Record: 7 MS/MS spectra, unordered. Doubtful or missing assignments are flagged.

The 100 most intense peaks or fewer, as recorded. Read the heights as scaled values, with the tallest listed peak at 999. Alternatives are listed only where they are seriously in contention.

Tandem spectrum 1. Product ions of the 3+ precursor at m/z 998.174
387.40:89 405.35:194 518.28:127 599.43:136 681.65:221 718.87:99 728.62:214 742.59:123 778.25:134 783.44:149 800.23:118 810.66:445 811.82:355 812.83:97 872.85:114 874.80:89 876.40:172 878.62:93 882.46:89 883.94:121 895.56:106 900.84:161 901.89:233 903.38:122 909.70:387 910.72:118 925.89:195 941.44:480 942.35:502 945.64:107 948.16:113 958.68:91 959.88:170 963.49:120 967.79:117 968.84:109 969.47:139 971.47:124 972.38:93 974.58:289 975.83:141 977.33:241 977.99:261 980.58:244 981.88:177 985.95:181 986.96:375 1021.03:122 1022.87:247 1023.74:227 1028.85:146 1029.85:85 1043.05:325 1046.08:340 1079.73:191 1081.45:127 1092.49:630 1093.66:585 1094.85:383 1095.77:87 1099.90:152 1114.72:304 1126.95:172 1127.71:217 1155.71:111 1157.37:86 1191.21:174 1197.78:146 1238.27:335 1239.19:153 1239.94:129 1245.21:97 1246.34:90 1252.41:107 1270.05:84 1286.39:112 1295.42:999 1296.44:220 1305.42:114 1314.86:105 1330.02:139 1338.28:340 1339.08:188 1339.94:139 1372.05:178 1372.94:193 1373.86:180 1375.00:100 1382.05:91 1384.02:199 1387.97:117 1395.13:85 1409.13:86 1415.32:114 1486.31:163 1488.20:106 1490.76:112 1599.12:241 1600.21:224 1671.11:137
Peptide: SMVPALETEEDGLLIDSVAIVEYLEEK, near certain, 99%
Peaks accounted for: 405.35 y3 | 681.65 y5 | 810.66 y6 | 909.70 y7 | 1022.87 y8 | 1395.13 y12 | 1197.78 y21^2 | 1338.28 y24^2 | 1387.97 y25^2 | 599.43 b6 | 728.62 b7 | 958.68 b9 | 1372.94 b13 | 1599.12 b15 | 800.23 b15^2 | 1092.49 b21^2 | 1238.27 b23^2 | 387.40 y3-H2O or a4 | 910.72 y7 M+1 | 1373.86 b13 M+1 | 1600.21 b15 M+1

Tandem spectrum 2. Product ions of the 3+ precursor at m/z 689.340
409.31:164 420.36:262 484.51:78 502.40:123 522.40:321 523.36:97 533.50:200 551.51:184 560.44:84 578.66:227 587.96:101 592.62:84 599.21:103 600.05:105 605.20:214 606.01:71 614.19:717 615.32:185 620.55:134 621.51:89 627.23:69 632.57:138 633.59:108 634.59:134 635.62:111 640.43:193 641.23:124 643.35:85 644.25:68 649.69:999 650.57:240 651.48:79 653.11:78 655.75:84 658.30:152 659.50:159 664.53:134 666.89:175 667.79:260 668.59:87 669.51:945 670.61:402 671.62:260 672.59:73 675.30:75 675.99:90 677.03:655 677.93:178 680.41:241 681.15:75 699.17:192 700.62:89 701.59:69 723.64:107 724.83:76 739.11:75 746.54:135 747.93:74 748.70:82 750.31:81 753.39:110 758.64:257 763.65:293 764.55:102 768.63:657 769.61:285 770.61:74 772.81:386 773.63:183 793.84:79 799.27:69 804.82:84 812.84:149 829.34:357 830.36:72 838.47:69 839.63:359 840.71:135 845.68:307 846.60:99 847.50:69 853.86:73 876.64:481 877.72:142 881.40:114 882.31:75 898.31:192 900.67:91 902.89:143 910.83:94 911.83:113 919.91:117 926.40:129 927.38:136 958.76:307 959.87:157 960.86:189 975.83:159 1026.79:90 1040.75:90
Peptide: EFLHVDDLADAAVFLM(ox)DK isolated at M+1, near certain, 99%
Peaks accounted for: 409.31 y3 | 522.40 y4 | 669.51 y5 | 768.63 y6 | 839.63 y7 | 1040.75 b9 | 578.66 b10^2 | 614.19 b11^2 | 649.69 b12^2 | 699.17 b13^2 | 772.81 b14^2 | 829.34 b15^2 | 902.89 b16^2 | 523.36 y4 M+1 | 670.61 y5 M+1 | 769.61 y6 M+1 | 840.71 y7 M+1

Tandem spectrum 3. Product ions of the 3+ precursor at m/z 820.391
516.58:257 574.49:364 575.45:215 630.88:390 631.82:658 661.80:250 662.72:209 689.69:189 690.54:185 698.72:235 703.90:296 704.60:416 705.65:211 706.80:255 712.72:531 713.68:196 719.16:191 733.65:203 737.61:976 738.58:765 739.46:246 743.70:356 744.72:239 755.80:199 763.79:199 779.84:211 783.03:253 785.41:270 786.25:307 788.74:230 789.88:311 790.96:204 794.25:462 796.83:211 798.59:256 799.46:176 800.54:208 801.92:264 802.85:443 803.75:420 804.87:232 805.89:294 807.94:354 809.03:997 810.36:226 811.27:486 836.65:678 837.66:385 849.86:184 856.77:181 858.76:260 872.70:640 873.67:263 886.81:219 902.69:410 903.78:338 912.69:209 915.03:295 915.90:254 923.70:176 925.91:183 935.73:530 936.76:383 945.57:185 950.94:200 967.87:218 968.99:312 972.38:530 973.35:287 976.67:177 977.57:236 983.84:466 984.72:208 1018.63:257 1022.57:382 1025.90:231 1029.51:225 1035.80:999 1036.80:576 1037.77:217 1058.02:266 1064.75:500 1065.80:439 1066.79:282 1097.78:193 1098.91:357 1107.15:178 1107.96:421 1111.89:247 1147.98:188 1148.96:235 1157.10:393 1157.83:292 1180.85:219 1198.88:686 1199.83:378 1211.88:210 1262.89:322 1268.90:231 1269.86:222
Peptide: WHN(deam)AVM(ox)DLNYYYENINGVVK, toss-up, 55%; else WHNAVM(ox)DLNYYYENINGVVK isolated at M+1, long shot, 25%; else WHNAVM(ox)DLN(deam)YYYENINGVVK, long shot, 10%
Either deamidation, or the instrument picked a heavier isotope.
Peaks accounted for (best match): 516.58 y5 | 743.70 y7 | 872.70 y8 | 1035.80 y9 | 1198.88 y10 | 1107.96 b18^2 | 1157.10 b19^2 | 873.67 y8 M+1 | 1036.80 y9 M+1 | 1199.83 y10 M+1

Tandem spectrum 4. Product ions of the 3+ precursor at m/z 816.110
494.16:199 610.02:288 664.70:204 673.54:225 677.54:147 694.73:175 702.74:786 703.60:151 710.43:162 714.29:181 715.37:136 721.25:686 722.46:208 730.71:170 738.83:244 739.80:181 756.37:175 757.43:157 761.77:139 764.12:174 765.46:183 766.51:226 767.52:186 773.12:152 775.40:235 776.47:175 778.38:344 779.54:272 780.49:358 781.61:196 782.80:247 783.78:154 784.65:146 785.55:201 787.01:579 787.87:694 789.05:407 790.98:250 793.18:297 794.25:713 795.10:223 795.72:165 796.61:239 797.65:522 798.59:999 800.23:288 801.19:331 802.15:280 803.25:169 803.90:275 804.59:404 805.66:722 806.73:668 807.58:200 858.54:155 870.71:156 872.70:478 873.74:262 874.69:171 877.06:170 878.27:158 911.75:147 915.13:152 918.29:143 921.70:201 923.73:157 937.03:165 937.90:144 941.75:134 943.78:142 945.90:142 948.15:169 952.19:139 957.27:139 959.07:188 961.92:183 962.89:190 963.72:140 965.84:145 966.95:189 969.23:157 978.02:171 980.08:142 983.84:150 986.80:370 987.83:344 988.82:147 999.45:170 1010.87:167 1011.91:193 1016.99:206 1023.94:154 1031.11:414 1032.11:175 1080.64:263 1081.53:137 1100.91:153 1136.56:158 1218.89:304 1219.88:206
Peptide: LVSLHHVSNTLGSINPMQDIIR isolated at M+2, toss-up, 50%
Peaks accounted for: 872.70 y7 | 986.80 y8 | 1016.99 y18^2 | 673.54 b13^2

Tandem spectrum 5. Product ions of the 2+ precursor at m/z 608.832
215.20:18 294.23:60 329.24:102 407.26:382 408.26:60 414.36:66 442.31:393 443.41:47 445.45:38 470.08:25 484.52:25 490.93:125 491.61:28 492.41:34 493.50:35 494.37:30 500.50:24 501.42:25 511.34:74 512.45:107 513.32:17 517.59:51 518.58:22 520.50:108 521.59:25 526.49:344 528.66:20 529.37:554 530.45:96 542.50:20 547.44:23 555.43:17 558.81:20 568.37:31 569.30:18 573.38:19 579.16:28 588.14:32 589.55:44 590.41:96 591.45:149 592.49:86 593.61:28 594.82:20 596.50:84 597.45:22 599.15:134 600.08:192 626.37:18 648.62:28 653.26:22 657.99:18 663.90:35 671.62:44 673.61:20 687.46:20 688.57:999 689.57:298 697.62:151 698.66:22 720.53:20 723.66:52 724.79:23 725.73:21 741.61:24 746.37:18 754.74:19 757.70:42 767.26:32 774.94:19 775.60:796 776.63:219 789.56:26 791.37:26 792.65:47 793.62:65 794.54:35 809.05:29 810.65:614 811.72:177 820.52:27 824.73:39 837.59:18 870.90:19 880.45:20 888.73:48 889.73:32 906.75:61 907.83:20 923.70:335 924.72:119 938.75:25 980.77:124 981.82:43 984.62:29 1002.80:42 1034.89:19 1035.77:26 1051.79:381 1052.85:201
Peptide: DVNLSPAILGAF, near certain, 99%
Peaks accounted for: 294.23 y3 | 407.26 y4 | 520.50 y5 | 591.45 y6 | 688.57 y7 | 775.60 y8 | 888.73 y9 | 1002.80 y10 | 329.24 b3 | 442.31 b4 | 529.37 b5 | 697.62 b7 | 810.65 b8 | 923.70 b9 | 980.77 b10 | 1051.79 b11 | 984.62 y10-H2O | 511.34 b5-H2O | 512.45 b5-NH3 | 792.65 b8-H2O | 793.62 b8-NH3 | 414.36 a4 | 501.42 a5 | 600.08 p-H2O^2 | 408.26 y4 M+1 | 443.41 b4 M+1 | 513.32 b5-NH3 M+1 | 521.59 y5 M+1 | 530.45 b5 M+1 | 689.57 y7 M+1 | 698.66 b7 M+1 | 776.63 y8 M+1 | 794.54 b8-NH3 M+1 | 811.72 b8 M+1 | 889.73 y9 M+1 | 924.72 b9 M+1 | 981.82 b10 M+1 | 1052.85 b11 M+1

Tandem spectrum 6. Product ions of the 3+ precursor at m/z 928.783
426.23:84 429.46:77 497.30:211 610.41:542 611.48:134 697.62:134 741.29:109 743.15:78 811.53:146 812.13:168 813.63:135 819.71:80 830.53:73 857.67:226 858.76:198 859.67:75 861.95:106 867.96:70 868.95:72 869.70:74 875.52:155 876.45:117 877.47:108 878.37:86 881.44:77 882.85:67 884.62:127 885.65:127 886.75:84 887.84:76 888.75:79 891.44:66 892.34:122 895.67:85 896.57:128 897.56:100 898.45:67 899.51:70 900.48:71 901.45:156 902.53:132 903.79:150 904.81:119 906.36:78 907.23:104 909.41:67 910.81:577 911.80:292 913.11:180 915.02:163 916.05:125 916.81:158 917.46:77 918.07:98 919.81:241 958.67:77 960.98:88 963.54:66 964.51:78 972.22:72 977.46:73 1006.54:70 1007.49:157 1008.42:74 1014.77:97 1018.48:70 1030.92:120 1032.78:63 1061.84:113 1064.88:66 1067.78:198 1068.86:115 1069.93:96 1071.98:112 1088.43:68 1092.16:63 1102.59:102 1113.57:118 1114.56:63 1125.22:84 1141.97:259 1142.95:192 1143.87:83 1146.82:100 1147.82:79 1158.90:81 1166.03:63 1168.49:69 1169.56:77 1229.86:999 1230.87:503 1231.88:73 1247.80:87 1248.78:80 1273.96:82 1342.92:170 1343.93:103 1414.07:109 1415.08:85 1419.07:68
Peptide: DQVMQDLAEQGSSPGATPIPPENVSSK isolated at M+2, toss-up, 60%
Peaks accounted for: 857.67 y8 | 429.46 y8^2 | 1067.78 y10 | 697.62 y14^2 | 741.29 y15^2 | 830.53 b7 | 901.45 b8 | 907.23 b18^2 | 1125.22 b22^2 | 884.62 b8-NH3 | 1068.86 y10 M+1

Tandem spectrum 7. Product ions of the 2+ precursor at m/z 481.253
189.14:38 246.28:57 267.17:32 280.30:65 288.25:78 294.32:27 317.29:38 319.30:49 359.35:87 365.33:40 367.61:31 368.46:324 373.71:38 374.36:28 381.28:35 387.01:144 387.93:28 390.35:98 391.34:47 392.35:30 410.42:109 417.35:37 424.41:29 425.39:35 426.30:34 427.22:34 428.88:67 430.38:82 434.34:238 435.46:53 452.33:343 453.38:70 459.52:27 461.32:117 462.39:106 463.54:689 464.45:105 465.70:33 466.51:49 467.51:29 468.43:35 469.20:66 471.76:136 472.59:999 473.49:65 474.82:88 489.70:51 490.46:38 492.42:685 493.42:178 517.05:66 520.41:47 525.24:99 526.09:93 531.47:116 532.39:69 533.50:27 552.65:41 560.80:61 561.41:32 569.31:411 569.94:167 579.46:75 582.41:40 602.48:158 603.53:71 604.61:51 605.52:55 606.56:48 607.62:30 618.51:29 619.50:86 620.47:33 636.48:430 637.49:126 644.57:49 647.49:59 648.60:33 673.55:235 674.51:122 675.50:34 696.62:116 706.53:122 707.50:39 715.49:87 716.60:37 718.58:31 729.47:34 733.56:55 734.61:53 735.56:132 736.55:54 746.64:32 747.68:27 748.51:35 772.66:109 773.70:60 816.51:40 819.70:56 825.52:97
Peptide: GMVAADVAAR isolated at M+1, likely, 65%
Peaks accounted for: 246.28 y2 | 317.29 y3 | 531.47 y5 | 602.48 y6 | 673.55 y7 | 772.66 y8 | 387.01 y8^2 | 452.33 y9^2 | 189.14 b2 | 288.25 b3 | 359.35 b4 | 430.38 b5 | 644.57 b7 | 715.49 b8 | 471.76 p-H2O^2 | 603.53 y6 M+1 | 674.51 y7 M+1 | 716.60 b8 M+1 | 773.70 y8 M+1

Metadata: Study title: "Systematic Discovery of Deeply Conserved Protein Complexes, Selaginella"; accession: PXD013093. Origin (species): Selaginella moellendorffii. The sample was digested using trypsin. Acquisition instrument: Orbitrap Fusion Lumos. Fragment masses are of low resolution, good to about 0.5 m/z.